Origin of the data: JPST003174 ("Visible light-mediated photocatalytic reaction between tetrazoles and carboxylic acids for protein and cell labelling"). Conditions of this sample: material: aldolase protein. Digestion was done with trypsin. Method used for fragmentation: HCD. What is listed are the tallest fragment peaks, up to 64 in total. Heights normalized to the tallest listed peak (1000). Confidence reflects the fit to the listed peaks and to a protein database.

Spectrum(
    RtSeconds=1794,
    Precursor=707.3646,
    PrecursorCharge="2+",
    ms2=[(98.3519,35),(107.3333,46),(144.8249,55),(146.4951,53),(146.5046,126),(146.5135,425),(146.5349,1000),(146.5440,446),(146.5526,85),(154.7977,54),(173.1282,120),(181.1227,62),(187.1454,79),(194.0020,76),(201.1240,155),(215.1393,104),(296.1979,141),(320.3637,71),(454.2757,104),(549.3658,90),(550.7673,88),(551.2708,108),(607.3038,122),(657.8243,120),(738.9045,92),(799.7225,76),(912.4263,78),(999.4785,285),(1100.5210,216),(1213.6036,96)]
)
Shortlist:
1) VTLTSEEEAH(cam)LK, likely, 65%
Precursor neutral mass: 1412.715 Da
Peak annotations: a2 (173.1282), b2 (201.1240), b3-H2O (296.1979), y3 (454.2757), y9++ (550.7673), y9++ iso1 (551.2708), y10++ (607.3038), y11++ (657.8243), y7 (912.4263), y8 (999.4785), y9 (1100.5210), y10 (1213.6036)